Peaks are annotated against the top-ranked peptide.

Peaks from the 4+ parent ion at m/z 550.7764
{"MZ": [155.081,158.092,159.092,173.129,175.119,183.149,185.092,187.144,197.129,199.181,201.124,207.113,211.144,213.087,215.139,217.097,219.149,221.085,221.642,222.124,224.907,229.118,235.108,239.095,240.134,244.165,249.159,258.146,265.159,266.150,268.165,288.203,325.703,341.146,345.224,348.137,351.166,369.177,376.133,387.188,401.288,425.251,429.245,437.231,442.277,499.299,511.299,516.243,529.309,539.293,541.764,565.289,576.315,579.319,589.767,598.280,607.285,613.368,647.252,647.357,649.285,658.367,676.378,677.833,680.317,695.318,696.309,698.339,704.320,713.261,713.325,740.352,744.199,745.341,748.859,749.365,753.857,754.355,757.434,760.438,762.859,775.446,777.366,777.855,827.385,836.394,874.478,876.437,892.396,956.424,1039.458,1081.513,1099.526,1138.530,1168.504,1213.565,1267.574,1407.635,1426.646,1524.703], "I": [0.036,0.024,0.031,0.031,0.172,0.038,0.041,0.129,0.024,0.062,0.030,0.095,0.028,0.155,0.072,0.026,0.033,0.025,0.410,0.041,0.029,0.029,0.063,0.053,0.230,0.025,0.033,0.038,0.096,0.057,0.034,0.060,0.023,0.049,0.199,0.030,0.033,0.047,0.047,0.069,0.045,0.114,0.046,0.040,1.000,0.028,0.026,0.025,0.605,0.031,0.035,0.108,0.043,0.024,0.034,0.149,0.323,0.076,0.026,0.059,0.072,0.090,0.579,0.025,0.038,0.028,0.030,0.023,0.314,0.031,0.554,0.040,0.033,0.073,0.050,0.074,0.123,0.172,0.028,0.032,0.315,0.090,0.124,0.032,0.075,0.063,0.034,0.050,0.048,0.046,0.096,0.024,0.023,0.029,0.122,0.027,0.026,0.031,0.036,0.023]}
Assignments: y1 +R 175.12 | y2 +I 288.20 | y3 +G 345.22 | y4 +P 442.28 | y4 2+ 221.64 | y5 +S 529.31 | y5 2+ 265.16 | y6 +F 676.38 | y7 +V 775.45 | b2 +EK 258.15 | b3 +E 387.19 | b5 +FD 649.29 | b8 +FRF 1099.53 | b9 +N 1213.57 | b9 2+ 607.29 | b11 2+ +PD 713.33 | b12 +V 1524.70 | b12 2+ 762.86 | b13 2+ +F 836.39 | y1-NH3 158.09 | y4-NH3 425.25 | y5-H2O 511.30 | y6-H2O 658.37 | y7-H2O 757.43 | y8-NH3 2+ 437.23 | b2-H2O 240.13 | b3-H2O 369.18 | b3-H2O 2+ 185.09 | b4-H2O 516.24 | b8-H2O 1081.51 | b9-H2O 2+ 598.28 | b11-H2O 1407.64 | b11-H2O 2+ 704.32 | b12-H2O 2+ 753.86 | b13-H2O 2+ 827.39 | PG internal 155.08 | FS-CO internal 207.11 | PD internal 213.09 | FS-H2O internal 217.10 | FS internal 235.11 | PGI internal 268.17 | FRFN internal 565.29 | b12-H2O 2+ 13C 754.36
First choice: EKEFDFRFNPDVFSPGIR - high, 99%
Molecular formula: C102H146N26O29 | Monoisotopic mass: 2199.0749 Da | Share of listed intensity explained: 73% | Cleavages seen: 12 of 17 | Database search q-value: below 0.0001 | Precursor neutral mass: 2199.076 Da

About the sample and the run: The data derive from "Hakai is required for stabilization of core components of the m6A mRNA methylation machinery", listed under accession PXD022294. This one is from Drosophila melanogaster. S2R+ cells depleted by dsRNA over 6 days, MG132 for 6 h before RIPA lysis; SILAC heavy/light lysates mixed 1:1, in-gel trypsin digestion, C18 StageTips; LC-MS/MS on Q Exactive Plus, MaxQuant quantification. Recorded for this sample: strain: S2R+; material: cells; genotype: control knockdown (lacZ dsRNA). Cleaved with trypsin. Instrument: Q Exactive Plus (fragmentation by HCD).